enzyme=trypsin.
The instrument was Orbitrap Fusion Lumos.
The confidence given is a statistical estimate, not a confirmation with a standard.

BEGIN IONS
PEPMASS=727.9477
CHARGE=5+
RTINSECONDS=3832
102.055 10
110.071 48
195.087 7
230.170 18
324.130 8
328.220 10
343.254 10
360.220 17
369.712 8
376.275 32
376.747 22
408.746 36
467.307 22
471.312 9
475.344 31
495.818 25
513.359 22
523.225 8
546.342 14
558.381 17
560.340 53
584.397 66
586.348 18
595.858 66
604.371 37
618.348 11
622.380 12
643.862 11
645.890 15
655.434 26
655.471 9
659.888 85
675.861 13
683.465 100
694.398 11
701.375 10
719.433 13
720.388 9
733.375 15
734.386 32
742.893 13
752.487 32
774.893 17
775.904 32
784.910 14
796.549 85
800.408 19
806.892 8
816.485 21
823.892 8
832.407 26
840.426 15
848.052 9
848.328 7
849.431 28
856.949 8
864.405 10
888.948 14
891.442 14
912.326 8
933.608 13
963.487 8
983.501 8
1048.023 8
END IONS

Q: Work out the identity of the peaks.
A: b5 683.47, b11²⁺ 659.89, b6 796.55, b10²⁺ 595.86, b4 584.40, b9²⁺ 560.34, imm(H) 110.07, y3-H2O 604.37, y5²⁺ 408.75, b13-H2O²⁺ 775.90, b12²⁺ 734.39, y1 376.28, y5-CH4SO 752.49, y2 475.34, b14²⁺ 849.43, y4-CH4SO 655.43, b8²⁺ 495.82, b7²⁺ 467.31, b3 513.36, y5-CH4SO²⁺ 376.75, y5 816.49, tag ion 230.17, y4²⁺ 360.22, y3-CH4SO 558.38, b14-H2O²⁺ 840.43, y11-H3PO4²⁺ 733.38, b13²⁺ 784.91, y10-H3PO4²⁺ 675.86, y4 719.43, b7 933.61, y3 622.38, y9-H3PO4²⁺ 618.35, y4-CH4SO²⁺ 328.22, y13-H3PO4²⁺ 864.41, imm(E) 102.06, b1 343.25, a5 655.47, b16²⁺ 963.49, y12-H3PO4²⁺ 806.89, HGE internal 324.13, HG internal 195.09

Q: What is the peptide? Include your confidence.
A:
1. (tmt)-LGLAVIHGEAQC(mmts)TELDM(ox)DDGRHS(ph)PPM(ox)VK(tmt)	confident

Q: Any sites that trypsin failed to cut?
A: The count is 1, after R21.

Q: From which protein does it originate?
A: Phosphoribosyl pyrophosphate synthase-associated protein 1 (Prpsap1, Q9D0M1), residues 193 to 220.

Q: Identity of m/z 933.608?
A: Peak m/z 933.608 -> b7: the first 7 residues (LGLAVIH), charge 1+.